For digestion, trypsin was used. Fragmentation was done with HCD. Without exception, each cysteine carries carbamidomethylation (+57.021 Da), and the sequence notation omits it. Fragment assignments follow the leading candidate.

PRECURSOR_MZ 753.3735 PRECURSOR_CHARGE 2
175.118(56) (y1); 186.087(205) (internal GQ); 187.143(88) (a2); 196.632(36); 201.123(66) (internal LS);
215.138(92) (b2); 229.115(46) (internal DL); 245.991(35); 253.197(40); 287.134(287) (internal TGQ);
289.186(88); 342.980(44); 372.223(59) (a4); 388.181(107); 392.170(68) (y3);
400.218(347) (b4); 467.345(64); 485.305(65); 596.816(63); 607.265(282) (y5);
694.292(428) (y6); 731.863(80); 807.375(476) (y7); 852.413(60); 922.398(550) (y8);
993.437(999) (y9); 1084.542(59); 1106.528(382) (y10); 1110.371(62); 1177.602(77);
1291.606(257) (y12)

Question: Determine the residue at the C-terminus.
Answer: It is arginine (R).

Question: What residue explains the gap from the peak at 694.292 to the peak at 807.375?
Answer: The distance between the peaks is 113.083, which fits the residue mass of leucine or isoleucine (L/I), 113.084.

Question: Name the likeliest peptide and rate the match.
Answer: ITGQLADLSSQGCR
Confidence: confident
Could also be: none close

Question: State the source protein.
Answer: Hemolysin (B9G79_15215, A0A1Z3NBG8, Bdellovibrio bacteriovorus), residues 134 to 147.

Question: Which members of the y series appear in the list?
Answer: y1, y3, y5, y6, y7, y8, y9, y10 and y12.

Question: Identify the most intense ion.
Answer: m/z 993.437 is labelled y9, which refers to the last 9 residues (ADLSSQGCR), charge 1+.